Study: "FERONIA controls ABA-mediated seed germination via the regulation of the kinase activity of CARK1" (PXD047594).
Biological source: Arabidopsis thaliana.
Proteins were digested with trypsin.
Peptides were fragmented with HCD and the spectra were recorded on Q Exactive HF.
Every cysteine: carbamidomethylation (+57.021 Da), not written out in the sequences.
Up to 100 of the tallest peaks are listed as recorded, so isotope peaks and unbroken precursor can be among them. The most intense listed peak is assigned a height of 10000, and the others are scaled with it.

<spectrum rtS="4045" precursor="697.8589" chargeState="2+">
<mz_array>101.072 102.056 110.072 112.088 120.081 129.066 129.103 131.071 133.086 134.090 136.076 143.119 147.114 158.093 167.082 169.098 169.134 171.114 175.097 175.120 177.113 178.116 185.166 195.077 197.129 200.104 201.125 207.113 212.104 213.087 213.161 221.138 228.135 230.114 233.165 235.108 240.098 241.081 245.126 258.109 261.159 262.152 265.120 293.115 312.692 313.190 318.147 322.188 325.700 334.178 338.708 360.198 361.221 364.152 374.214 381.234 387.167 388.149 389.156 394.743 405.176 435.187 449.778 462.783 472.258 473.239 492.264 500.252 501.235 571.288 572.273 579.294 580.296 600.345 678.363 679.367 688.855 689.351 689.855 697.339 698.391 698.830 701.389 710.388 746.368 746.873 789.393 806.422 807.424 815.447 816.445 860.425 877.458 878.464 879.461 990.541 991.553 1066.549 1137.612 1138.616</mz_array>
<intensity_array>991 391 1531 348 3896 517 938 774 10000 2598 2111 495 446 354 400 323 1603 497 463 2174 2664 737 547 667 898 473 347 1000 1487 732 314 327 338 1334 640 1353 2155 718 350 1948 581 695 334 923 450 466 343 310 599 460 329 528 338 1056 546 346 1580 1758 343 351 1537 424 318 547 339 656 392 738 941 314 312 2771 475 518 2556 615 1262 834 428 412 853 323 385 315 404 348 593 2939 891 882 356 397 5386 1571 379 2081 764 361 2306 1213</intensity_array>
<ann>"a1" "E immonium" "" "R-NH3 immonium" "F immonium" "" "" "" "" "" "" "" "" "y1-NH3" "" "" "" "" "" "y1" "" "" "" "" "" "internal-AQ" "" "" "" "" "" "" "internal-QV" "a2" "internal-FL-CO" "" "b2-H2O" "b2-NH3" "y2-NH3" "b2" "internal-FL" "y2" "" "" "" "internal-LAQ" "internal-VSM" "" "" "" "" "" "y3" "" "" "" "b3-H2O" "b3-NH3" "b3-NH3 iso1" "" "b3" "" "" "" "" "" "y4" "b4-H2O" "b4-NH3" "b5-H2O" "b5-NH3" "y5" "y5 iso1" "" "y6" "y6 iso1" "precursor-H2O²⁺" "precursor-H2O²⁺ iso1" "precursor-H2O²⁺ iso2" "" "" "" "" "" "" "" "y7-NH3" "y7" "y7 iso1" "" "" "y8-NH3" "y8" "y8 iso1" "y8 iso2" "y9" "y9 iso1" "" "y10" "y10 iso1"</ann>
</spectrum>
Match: QEFLAQVSMVSR
Reliability: 99%
Mods: none; Formula: C60H99N17O19S; Share of listed intensity explained: 53%; Measured neutral mass: 1393.703 Da